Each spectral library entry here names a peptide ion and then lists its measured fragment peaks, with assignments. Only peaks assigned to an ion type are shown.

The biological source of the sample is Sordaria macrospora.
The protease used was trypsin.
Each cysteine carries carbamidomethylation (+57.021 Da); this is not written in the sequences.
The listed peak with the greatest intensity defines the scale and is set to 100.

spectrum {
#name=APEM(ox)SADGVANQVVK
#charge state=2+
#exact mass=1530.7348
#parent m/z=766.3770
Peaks
* 129.102(46) (y(1)-H2O)
* 130.086(21) (y(1)-NH3)
* 141.102(42) (a(2))
* 147.113(42) (y(1))
* 169.097(42) (b(2))
* 199.108(18) (int. PE-CO)
* 227.103(27) (int. PE)
* 243.110(8) (int. NQ)
* 246.181(37) (y(2))
* 259.076(8) (int. EM(ox)-H2O)
* 277.085(11) (int. EM(ox))
* 298.139(30) (b(3))
* 314.145(12) (int. ANQ)
* 345.249(14) (y(3))
* 374.137(33) (int. PEM(ox))
* 445.173(17) (b(4))
* 473.308(11) (y(4))
* 504.215(6) (a(5))
* 514.192(8) (b(5)-H2O)
* 532.204(10) (b(5))
* 587.349(30) (y(5))
* 658.390(55) (y(6))
* 698.853(10) (y(14)-CH4SO²⁺)
* 718.267(11) (b(7))
* 730.852(32) (y(14)²⁺)
* 734.371(11) (parent-CH4SO²⁺)
* 814.480(100) (y(8))
* 874.355(40) (b(9))
* 927.378(7) (b(10)-H2O)
* 929.506(74) (y(9))
* 945.393(20) (b(10))
* 1000.550(51) (y(10))
* 1059.428(11) (b(11))
* 1087.573(82) (y(11))
* 1187.487(11) (b(12))
* 1234.608(15) (y(12))
* 1363.641(16) (y(13))
}
How sure: confident

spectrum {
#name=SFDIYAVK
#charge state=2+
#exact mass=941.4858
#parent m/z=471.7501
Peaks
* 72.081(6) (Imm-V)
* 84.081(3) (Imm-K-NH3)
* 86.097(19) (Imm-L/I)
* 120.081(17) (Imm-F)
* 129.102(7) (y(1)-H2O)
* 130.086(3) (y(1)-NH3)
* 136.076(9) (Imm-Y)
* 147.113(8) (y(1))
* 201.123(4) (int. DI-CO)
* 207.112(100) (a(2))
* 229.118(4) (int. DI)
* 235.107(16) (b(2))
* 246.181(8) (y(2))
* 263.103(3) (int. FD)
* 277.155(1) (int. IY)
* 317.217(8) (y(3))
* 348.192(4) (int. IYA)
* 350.134(7) (b(3))
* 376.188(1) (int. FDI)
* 392.180(14) (int. DIY)
* 435.222(1) (a(4))
* 463.217(17) (b(4))
* 480.280(10) (y(4))
* 593.365(8) (y(5))
* 708.391(26) (y(6))
}
How sure: confident

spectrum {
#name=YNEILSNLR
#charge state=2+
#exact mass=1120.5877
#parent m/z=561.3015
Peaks
* 86.097(19) (Imm-L/I)
* 87.055(1) (Imm-N)
* 136.076(82) (Imm-Y)
* 175.119(11) (y(1))
* 215.139(2) (int. EI-CO)
* 216.098(2) (int. NE-CO)
* 226.082(4) (int. NE-H2O)
* 243.132(2) (int. EI)
* 244.093(12) (int. NE)
* 250.118(7) (a(2))
* 261.087(19) (b(2)-NH3)
* 271.175(2) (y(2)-NH3)
* 278.113(38) (b(2))
* 288.203(2) (y(2))
* 357.177(5) (int. NEI)
* 379.160(2) (a(3))
* 385.218(1) (y(3)-NH3)
* 390.128(13) (b(3)-NH3)
* 402.246(6) (y(3))
* 407.156(30) (b(3))
* 472.250(2) (y(4)-NH3)
* 489.277(44) (y(4))
* 520.239(2) (b(4))
* 584.346(3) (y(5)-H2O)
* 585.333(3) (y(5)-NH3)
* 602.362(100) (y(5))
* 698.412(2) (y(6)-NH3)
* 715.445(52) (y(6))
* 844.488(60) (y(7))
* 958.534(15) (y(8))
}
How sure: confident

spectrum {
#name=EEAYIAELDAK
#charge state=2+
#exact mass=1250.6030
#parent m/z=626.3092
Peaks
* 102.055(8) (a(1))
* 129.102(6) (y(1)-H2O)
* 136.076(98) (Imm-Y)
* 147.113(6) (y(1))
* 185.128(3) (int. IA)
* 200.139(2) (y(2)-H2O)
* 201.086(7) (int. EA)
* 207.113(13) (int. AY-CO)
* 218.150(25) (y(2))
* 231.097(29) (a(2))
* 235.107(10) (int. AY)
* 241.082(24) (b(2)-H2O)
* 249.159(9) (int. YI-CO)
* 259.092(27) (b(2))
* 277.154(2) (int. YI)
* 312.118(21) (b(3)-H2O)
* 314.172(9) (int. IAE)
* 330.129(16) (b(3))
* 333.176(16) (y(3))
* 340.148(1) (int. ELD-H2O)
* 348.192(4) (int. AYI)
* 358.160(3) (int. ELD)
* 429.195(9) (int. AELD)
* 446.260(22) (y(4))
* 465.194(4) (a(4))
* 475.182(14) (b(4)-H2O)
* 477.235(3) (int. EAYI)
* 493.192(2) (b(4))
* 557.291(3) (y(5)-H2O)
* 575.304(19) (y(5))
* 588.264(2) (b(5)-H2O)
* 646.341(100) (y(6))
* 759.420(75) (y(7))
* 922.487(31) (y(8))
* 993.516(35) (y(9))
}
How sure: confident

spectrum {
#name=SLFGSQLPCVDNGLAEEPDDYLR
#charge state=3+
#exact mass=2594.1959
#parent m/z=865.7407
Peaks
* 201.122(8) (b(2))
* 216.097(1) (int. SQ)
* 230.096(1) (int. PC-CO)
* 258.091(8) (int. PC)
* 287.097(1) (int. DNG)
* 288.203(2) (y(2))
* 328.111(1) (int. PDD)
* 348.191(1) (b(3))
* 357.157(6) (int. PCV)
* 386.202(2) (int. GSQL)
* 420.185(3) (int. FGSQ)
* 451.266(16) (y(3))
* 472.183(10) (int. PCVD)
* 474.234(1) (b(5)-H2O)
* 566.293(15) (y(4))
* 586.229(3) (int. PCVDN)
* 602.290(6) (b(6)-H2O)
* 620.297(4) (b(6))
* 643.250(16) (int. PCVDNG)
* 681.325(7) (y(5))
* 715.378(10) (b(7)-H2O)
* 733.386(12) (b(7))
* 778.373(100) (y(6))
* 889.394(6) (y(7)-H2O)
* 907.411(32) (y(7))
* 931.909(2) (y(16)²⁺)
* 1018.452(5) (y(8)-H2O)
* 1019.439(4) (y(8)-NH3)
* 1036.456(39) (y(8))
* 1107.490(68) (y(9))
* 1277.605(5) (y(11))
* 1358.603(4) (b(13)-NH3)
* 1375.639(6) (b(13))
* 1845.792(4) (y(16)-NH3)
}
How sure: confident